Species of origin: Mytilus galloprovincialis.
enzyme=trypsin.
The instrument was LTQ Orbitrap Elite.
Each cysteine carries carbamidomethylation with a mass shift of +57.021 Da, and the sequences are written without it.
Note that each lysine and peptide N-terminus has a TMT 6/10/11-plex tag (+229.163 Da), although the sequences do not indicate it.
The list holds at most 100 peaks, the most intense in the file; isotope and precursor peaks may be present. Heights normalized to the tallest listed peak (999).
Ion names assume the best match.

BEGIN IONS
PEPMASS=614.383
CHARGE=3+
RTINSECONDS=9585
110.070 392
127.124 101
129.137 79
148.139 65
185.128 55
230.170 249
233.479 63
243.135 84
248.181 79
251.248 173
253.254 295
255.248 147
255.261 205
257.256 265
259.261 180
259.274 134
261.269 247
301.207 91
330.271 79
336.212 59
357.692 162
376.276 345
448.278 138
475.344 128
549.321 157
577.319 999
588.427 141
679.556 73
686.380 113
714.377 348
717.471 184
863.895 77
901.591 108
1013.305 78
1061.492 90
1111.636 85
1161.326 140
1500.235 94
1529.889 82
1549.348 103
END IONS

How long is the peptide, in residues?
12 residues long.

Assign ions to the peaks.
376.28: y1 | 475.34: y2 | 588.43: y3 | 717.47: y4 | 901.59: y6 | 301.21: b1 | 448.28: b2 | 577.32: b3 | 714.38: b4 | 357.69: b4^2+ | 549.32: a3 | 686.38: a4 | 185.13: internal LA | 243.14: internal LE | 110.07: immonium H | 230.17: whole tag | 127.12: reporter | 129.14: reporter

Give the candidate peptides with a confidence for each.
AFEHLLALELVK
Match probability: 99%

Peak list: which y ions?
y1, y2, y3, y4 and y6.

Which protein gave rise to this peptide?
Origin recognition complex subunit 4 (MGAL_10B006841, A0A8B6BT94), residues 378 to 389.

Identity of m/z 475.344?
m/z 475.344 is y2: the last 2 residues (VK), charge 1+.

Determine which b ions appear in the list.
b1, b2, b3 and b4.